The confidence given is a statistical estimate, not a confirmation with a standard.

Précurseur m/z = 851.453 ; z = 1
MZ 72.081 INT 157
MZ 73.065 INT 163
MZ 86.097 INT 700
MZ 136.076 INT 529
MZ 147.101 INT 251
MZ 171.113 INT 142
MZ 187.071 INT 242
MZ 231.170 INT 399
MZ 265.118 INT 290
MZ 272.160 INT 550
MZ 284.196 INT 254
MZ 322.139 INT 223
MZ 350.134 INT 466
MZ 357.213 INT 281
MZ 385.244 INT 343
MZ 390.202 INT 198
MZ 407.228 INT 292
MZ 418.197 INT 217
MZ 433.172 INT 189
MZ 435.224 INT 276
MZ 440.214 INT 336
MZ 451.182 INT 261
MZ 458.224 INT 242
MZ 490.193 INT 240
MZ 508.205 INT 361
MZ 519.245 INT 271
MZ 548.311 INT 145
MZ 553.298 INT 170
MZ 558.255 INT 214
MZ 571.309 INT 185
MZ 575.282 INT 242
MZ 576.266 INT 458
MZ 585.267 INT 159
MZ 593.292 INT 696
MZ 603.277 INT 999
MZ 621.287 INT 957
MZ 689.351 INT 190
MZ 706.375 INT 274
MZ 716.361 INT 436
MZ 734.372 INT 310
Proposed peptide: GEYTGLLV
Assignment confidence: 0.99
Elemental formula: C39H62N8O13
Matched intensity: 70%
Bonds covered: 6 of 7
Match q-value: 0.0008
Source protein: Solute carrier family 35 member E2B (SLC35E2B, P0CK96)
Measured neutral mass: 850.446 Da
Order not shown by the fragments: G1-E2
Annotated peaks: Imm-V = 72.081, Imm-L/I = 86.097, Imm-Y = 136.076, internal-GL = 171.113, b2+ = 187.071, y2+ = 231.170, internal-YT = 265.118, internal-TGL = 272.160, internal-GLL = 284.196, a3+ = 322.139, b3+ = 350.134, internal-TGLL = 385.244, b4-H2O+ = 433.172, internal-YTGL = 435.224, b4+ = 451.182, b5-H2O+ = 490.193, b5+ = 508.205, a6+ = 593.292, b6-H2O+ = 603.277, b6+ = 621.287, a7+ = 706.375, b7-H2O+ = 716.361, b7+ = 734.372

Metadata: The sample under study is from Homo sapiens. Sample conditions: strain: HMy2.C1R transfected with HLA-B*40:02; material: B lymphoblastoid cells; extract: HLA class I-bound peptides (W6/32 immunoaffinity, acid elution). The peptides were analyzed without enzymatic digestion. Instrument and fragmentation method: Q Exactive, HCD.